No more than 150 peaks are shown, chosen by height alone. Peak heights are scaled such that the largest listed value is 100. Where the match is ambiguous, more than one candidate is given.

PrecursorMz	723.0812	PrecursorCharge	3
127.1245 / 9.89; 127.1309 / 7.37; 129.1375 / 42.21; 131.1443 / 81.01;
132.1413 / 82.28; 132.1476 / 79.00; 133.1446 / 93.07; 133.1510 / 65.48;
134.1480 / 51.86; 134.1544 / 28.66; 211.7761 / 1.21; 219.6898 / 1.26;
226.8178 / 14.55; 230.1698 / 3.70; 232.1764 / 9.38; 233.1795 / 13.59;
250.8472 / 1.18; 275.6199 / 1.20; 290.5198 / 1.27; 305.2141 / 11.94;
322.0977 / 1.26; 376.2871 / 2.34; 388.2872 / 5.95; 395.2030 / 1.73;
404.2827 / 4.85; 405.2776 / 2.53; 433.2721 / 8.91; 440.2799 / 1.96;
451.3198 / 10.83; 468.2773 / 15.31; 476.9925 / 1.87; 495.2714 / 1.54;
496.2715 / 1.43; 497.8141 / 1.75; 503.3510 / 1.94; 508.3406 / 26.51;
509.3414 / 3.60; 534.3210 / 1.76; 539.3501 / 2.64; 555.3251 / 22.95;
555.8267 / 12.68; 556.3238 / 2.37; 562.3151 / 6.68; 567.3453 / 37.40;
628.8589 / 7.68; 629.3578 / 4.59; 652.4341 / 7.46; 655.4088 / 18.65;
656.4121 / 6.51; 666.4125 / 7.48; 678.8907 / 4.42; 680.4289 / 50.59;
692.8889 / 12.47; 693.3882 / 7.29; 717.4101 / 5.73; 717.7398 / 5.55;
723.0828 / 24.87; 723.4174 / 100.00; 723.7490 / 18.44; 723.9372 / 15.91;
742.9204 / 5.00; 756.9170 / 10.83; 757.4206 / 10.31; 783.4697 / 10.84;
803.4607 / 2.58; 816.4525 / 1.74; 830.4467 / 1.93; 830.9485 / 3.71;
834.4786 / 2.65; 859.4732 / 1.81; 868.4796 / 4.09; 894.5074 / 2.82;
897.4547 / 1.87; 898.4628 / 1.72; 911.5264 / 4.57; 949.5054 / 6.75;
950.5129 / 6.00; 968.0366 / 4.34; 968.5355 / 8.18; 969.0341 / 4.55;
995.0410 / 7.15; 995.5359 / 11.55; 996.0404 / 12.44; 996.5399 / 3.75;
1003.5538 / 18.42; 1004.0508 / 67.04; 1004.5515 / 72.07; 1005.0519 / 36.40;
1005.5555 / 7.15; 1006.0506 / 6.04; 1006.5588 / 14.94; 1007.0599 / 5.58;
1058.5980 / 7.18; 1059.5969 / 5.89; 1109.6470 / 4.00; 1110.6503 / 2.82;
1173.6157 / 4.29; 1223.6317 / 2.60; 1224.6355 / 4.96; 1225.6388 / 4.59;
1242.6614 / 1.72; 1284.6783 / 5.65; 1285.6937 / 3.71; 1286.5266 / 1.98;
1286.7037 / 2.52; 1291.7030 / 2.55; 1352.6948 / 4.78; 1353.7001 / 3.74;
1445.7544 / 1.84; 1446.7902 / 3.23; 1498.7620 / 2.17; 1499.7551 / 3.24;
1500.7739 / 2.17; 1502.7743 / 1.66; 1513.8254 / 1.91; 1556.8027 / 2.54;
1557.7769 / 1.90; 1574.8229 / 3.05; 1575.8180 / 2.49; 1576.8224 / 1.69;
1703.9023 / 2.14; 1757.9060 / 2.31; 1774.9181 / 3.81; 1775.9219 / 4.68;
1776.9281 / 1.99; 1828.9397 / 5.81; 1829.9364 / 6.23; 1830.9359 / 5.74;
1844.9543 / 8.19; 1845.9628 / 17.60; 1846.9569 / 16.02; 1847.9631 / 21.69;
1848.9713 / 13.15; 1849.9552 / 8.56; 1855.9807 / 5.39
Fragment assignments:
451.32	y1+
508.34	y2+
655.41	y3+
783.47	y4+
911.53	y5+
1058.60	y6+
1173.62	y7+
803.46	y8++
433.27	b1+
562.32	b2+
497.81	b3++
1109.65	b4+
555.33	b4++
628.86	b5++
692.89	b6++
756.92	b7++
830.45	b8++
894.51	y5-NH3+
859.47	y9-NH3++
405.28	a1+
534.32	a2+
717.41	p-NH3+++
723.08	p+++
305.21	cleaved tag
127.12	reporter ion
127.13	reporter ion
129.14	reporter ion
131.14	reporter ion
132.14	reporter ion
132.15	reporter ion
133.14	reporter ion
133.15	reporter ion
134.15	reporter ion
134.15	reporter ion
509.34	y2+ isotope
555.83	b4++ isotope
556.32	b4++ 2nd isotope
629.36	b5++ isotope
656.41	y3+ isotope
693.39	b6++ isotope
717.74	p-NH3+++ isotope
757.42	b7++ isotope
830.95	b8++ isotope
1059.60	y6+ isotope
1110.65	b4+ isotope
Peptide candidates:
- (tmtpro)-QEK(tmtpro)DFQQFGK(tmtpro) - 99%
PTMs: a TMTpro tag on the N-terminus, a TMTpro tag on K3 and a TMTpro tag on K10
Elemental formula: C80[13C]21H158N18[15N]6O27
Precursor error: -1.7 ppm
Explained intensity: 50%
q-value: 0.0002
Order taken from the database: none

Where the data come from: Peptides were produced with trypsin as the protease. Data acquired on Orbitrap Fusion Lumos.